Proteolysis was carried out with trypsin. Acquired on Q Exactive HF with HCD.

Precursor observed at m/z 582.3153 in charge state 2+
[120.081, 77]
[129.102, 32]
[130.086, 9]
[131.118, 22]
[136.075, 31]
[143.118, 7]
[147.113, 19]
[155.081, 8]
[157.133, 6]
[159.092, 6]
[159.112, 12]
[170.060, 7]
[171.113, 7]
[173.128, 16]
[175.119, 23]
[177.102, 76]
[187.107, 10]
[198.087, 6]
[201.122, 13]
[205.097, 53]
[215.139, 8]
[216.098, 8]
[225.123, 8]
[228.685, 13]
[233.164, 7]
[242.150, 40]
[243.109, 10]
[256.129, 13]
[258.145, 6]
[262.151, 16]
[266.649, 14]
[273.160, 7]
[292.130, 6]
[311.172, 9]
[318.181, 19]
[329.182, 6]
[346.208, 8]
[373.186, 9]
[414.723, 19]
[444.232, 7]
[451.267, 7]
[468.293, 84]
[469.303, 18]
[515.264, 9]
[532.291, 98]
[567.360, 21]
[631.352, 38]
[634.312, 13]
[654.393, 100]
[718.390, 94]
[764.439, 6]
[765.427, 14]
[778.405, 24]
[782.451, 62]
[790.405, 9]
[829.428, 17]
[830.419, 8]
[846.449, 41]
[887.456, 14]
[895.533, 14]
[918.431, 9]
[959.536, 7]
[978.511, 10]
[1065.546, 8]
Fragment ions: 175.119 y1 | 532.291 y4 | 718.390 y6 | 846.449 y7 | 959.536 y8 | 205.097 b2 | 318.181 b3 | 468.293 y4-CH4SO | 567.360 y5-CH4SO | 654.393 y6-CH4SO | 782.451 y7-CH4SO | 829.428 y7-NH3 | 414.723 y7-H2O²⁺ | 895.533 y8-CH4SO | 515.264 b5-H2O | 177.102 a2 | 159.112 internal SV-CO | 187.107 internal SV | 198.087 internal QS-H2O | 216.098 internal QS | 242.150 internal LQ | 311.172 internal LQS-H2O | 329.182 internal LQS | 120.081 F immonium
Interpretation: GFLQSVPLM[Oxidation]R (99%)
Elemental formula: C52H86N14O14S
Explained intensity: 65%
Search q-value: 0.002
Neutral mass: 1162.616 Da
Order taken from the database: G1-F2, S5-V6, P7-M9